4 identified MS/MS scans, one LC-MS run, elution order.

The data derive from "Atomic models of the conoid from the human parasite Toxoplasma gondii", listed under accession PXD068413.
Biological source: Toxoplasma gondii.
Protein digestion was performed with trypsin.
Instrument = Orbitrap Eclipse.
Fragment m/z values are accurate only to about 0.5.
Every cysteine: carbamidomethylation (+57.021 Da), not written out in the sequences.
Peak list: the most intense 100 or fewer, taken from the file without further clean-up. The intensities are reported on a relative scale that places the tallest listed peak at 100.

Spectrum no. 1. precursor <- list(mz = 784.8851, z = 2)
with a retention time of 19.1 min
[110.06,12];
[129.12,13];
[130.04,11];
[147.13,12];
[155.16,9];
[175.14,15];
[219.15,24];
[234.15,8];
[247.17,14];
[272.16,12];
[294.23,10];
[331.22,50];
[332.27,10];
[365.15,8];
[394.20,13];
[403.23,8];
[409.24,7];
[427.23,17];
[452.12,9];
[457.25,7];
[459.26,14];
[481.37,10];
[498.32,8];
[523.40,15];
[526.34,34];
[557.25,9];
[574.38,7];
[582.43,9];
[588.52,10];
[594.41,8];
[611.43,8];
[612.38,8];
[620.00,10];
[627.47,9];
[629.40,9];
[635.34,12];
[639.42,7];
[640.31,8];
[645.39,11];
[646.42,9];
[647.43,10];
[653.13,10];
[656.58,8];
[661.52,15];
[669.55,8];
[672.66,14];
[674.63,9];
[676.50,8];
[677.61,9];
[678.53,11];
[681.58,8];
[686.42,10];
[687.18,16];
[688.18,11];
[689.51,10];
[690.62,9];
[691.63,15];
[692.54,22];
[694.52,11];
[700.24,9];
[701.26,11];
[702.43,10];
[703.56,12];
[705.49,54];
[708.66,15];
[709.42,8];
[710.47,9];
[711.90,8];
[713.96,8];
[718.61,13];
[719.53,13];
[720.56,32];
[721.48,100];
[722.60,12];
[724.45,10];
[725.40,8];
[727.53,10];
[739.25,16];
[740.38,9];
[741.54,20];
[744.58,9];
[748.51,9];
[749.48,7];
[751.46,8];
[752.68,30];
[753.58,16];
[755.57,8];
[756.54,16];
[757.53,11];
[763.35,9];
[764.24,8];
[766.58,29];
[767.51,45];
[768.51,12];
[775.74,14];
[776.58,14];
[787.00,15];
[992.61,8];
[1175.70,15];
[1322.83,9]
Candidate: M(ox)VFSEGEKNTVPSK
Match confidence: high
Backbone bonds with an ion: 7 of 13 | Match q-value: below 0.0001
Fragment matches:
| m/z | ion |
|---|---|
| 331.22 | y3 |
| 219.15 | a2 |
| 1175.70 | y11 |
| 775.74 | precursor-H2O++ |
| 247.17 | b2 |
| 394.20 | b3 |
| 129.12 | y1-H2O |
| 147.13 | y1 |
| 645.39 | y6 |
| 481.37 | b4 |
| 588.52 | y11++ |
| 1322.83 | y12 |
| 234.15 | y2 |
| 755.57 | y7-H2O |
| 639.42 | a6 |

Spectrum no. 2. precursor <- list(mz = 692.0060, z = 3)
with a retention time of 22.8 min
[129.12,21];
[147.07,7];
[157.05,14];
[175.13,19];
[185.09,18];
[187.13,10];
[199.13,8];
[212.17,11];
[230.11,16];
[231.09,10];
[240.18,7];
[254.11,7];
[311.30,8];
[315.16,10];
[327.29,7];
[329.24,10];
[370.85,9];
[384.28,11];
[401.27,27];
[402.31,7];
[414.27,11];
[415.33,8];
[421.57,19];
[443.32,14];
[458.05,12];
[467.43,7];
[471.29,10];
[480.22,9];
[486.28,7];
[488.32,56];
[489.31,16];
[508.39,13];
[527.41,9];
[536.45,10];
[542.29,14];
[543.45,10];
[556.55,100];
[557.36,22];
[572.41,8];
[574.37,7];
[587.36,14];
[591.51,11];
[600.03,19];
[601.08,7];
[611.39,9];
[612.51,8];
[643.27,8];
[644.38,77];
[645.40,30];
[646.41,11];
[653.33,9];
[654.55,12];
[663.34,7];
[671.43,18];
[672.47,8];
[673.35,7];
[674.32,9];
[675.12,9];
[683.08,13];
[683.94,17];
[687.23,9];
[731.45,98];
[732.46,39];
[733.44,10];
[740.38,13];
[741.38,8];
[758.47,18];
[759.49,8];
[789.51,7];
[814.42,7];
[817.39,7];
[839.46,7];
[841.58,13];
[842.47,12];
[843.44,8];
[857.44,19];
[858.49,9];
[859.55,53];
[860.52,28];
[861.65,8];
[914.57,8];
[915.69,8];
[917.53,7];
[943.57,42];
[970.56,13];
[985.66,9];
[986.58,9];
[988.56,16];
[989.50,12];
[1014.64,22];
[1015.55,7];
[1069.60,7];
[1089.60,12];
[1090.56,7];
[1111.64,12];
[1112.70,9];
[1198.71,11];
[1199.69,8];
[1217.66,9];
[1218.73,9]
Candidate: ADKQVESVGATEQSGVSPER
Match confidence: high
Backbone bonds with an ion: 17 of 19 | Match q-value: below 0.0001
Fragment matches:
| m/z | ion |
|---|---|
| 731.45 | y7 |
| 644.38 | y6 |
| 488.32 | y4 |
| 859.55 | y8 |
| 732.46 | y7 isotope |
| 645.40 | y6 isotope |
| 860.52 | y8 isotope |
| 401.27 | y3 |
| 857.44 | b8 |
| 175.13 | y1 |
| 671.43 | b6 |
| 758.47 | b7 |
| 489.31 | y4 isotope |
| 988.56 | y9 |
| 443.32 | b4 |
| 542.29 | b5 |
| 587.36 | y5 |
| 970.56 | y9-H2O |
| 989.50 | y9 isotope |
| 1089.60 | y10 |
| 458.05 | b9++ |
| 384.28 | y3-NH3 |
| 471.29 | y4-NH3 |
| 187.13 | b2 |
| 315.16 | b3 |
| 985.66 | b10 |
| 1217.66 | y12 |
| 858.49 | b8 isotope |
| 759.49 | b7 isotope |
| 914.57 | b9 |
| 1069.60 | b11-NH3 |
| 1090.56 | y10 isotope |
| 402.31 | y3 isotope |
| 839.46 | b8-H2O |

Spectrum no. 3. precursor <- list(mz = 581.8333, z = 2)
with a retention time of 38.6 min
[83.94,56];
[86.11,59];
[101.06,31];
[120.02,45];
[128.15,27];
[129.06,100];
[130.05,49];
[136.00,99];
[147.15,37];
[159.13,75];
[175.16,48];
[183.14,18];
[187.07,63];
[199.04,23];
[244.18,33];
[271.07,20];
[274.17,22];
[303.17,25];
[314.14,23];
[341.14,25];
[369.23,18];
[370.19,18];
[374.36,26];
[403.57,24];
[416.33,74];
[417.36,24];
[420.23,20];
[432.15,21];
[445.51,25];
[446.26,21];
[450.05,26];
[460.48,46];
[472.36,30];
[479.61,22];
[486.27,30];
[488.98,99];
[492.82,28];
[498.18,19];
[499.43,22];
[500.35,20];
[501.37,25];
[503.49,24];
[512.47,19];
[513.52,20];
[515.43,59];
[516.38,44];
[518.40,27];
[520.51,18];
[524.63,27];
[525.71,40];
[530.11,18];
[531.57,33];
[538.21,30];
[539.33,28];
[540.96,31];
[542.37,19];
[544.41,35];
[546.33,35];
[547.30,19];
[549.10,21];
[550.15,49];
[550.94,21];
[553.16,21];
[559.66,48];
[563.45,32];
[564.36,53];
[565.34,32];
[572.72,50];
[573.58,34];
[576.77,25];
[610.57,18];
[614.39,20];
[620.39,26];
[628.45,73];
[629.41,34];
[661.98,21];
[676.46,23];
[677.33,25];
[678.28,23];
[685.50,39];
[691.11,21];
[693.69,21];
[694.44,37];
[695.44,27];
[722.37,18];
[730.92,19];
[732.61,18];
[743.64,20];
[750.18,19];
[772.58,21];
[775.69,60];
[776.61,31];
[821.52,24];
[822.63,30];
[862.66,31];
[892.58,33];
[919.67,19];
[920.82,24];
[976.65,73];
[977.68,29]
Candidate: GEGGSFLVLKR
Match confidence: high
Backbone bonds with an ion: 9 of 10 | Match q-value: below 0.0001
Fragment matches:
| m/z | ion |
|---|---|
| 488.98 | y9++ |
| 159.13 | a2 |
| 416.33 | y3 |
| 628.45 | y5 |
| 976.65 | y9 |
| 187.07 | b2 |
| 775.69 | y6 |
| 515.43 | y4 |
| 86.11 | imm(L/I) |
| 572.72 | precursor-H2O++ |
| 175.16 | y1 |
| 460.48 | y8++ |
| 120.02 | imm(F) |
| 629.41 | y5 isotope |
| 244.18 | b3 |
| 862.66 | y7 |
| 776.61 | y6 isotope |
| 977.68 | y9 isotope |
| 303.17 | y2 |
| 417.36 | y3 isotope |
| 919.67 | y8 |
| 370.19 | b5-H2O |

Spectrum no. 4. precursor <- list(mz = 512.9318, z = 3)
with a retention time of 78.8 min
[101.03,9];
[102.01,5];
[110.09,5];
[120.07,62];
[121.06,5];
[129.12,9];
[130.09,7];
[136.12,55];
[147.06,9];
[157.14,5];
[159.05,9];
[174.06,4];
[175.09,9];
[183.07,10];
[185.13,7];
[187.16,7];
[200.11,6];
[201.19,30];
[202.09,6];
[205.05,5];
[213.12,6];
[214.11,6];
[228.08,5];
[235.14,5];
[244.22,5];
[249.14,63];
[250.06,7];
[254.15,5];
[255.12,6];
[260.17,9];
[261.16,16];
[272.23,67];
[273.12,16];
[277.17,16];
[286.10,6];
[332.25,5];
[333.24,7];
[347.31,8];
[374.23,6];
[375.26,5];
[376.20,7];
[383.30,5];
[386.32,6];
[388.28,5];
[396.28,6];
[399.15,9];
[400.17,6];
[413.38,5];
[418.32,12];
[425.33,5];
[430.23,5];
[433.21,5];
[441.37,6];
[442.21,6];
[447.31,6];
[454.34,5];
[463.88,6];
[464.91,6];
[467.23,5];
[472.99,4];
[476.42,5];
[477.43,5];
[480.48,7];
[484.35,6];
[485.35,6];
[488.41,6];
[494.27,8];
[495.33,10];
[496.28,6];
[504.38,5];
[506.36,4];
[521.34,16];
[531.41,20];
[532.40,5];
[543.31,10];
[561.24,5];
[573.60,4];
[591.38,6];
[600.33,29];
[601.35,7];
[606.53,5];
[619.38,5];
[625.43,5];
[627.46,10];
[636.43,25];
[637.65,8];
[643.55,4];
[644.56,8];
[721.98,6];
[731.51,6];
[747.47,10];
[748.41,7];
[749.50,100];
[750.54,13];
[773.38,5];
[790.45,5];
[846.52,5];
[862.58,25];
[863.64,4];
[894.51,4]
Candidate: GSQVSALFFGGVDPR
Match confidence: high
Backbone bonds with an ion: 6 of 14 | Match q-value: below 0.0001
Fragment matches:
| m/z | ion |
|---|---|
| 272.23 | y2 |
| 120.07 | imm(F) |
| 600.33 | y6 |
| 747.47 | y7 |
| 495.33 | y9-H2O++ |
| 543.31 | y5 |
| 175.09 | y1 |
| 601.35 | y6 isotope |
| 374.23 | y7++ |
| 790.45 | b8 |
| 157.14 | y1-H2O |
| 894.51 | y8 |